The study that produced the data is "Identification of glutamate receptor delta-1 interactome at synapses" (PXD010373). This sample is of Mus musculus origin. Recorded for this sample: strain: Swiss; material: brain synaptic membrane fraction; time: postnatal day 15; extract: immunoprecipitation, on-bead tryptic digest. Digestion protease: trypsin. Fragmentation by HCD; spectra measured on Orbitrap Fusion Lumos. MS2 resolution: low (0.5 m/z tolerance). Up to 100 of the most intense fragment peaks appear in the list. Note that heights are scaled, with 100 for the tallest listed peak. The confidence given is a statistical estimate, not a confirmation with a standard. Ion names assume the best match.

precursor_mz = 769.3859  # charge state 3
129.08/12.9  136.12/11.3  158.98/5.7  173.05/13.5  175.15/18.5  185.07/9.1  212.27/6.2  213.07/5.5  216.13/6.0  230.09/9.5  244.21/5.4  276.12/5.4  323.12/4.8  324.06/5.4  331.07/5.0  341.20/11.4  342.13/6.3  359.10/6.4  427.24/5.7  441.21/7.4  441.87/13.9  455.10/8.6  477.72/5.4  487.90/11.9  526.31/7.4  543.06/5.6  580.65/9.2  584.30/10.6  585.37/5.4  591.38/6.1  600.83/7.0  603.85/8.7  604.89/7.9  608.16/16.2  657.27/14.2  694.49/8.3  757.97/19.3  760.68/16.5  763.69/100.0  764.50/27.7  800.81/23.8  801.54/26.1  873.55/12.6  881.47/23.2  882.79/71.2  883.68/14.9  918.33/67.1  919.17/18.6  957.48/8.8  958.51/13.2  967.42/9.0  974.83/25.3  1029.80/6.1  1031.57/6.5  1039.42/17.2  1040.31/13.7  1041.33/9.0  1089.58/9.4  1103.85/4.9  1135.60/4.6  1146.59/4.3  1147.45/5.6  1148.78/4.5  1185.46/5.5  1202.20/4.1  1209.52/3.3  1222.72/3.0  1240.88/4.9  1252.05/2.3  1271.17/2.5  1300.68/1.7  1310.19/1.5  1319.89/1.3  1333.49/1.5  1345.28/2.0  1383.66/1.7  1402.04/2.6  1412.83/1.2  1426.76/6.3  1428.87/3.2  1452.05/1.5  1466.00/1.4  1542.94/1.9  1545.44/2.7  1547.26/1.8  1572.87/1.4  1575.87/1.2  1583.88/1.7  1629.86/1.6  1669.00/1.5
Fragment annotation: 175.15 -> y1 | 441.87 -> y6(2+) | 608.16 -> y10(2+) | 918.33 -> y16(2+) | 974.83 -> y17(2+) | 1039.42 -> y18(2+) | 1089.58 -> y19(2+) | 212.27 -> b2-18 | 882.79 -> y6 or y15(2+) | 136.12 -> immonium Y
Best candidate: QTEIAYGTLDSGSTKEFFRR
Certainty: confident, 99%
PTMs: none
Elemental formula: C101H156N28O34
Monoisotopic mass: 2305.1339 Da
Precursor error: +0.9 ppm
Matched intensity: 27%
Cleavages seen: 7 of 19
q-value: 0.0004